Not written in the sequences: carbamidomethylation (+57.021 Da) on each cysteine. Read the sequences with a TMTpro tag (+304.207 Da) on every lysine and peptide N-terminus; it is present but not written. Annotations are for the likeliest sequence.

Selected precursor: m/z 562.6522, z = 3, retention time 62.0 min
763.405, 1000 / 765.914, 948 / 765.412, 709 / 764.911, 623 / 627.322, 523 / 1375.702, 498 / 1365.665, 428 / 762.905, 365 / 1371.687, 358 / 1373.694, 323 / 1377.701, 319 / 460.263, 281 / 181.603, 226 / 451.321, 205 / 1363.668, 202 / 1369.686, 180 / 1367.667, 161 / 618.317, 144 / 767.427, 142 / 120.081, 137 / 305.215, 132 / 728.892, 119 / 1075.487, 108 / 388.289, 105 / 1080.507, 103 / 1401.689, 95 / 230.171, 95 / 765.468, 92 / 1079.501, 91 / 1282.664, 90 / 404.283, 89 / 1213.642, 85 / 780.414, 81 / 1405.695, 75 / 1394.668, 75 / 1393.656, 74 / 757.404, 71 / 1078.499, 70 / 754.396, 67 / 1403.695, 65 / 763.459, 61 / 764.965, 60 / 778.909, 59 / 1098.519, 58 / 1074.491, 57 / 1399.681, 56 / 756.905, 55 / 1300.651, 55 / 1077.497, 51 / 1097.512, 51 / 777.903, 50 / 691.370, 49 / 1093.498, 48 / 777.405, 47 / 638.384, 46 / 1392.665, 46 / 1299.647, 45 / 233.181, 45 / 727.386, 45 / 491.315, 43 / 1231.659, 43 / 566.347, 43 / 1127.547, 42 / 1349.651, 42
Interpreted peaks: y5 2+ 460.263; y1 451.321; b4 767.427; imm F 120.081; tag ion 305.215; y8 1282.664; b1 404.283; b3 638.384; b2 491.315
Interpretation: VSFELFADK, carrying a sodium ion in place of a proton (+21.982 Da) at an undetermined site
Confidence: very weak

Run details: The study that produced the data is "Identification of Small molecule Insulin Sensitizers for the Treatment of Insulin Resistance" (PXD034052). The sample was sourced from Mus musculus. Experimental condition: multiplex: pooled TMTpro-16plex channels of mixed experimental conditions. The protease here was trypsin. Measured on Orbitrap Eclipse (HCD).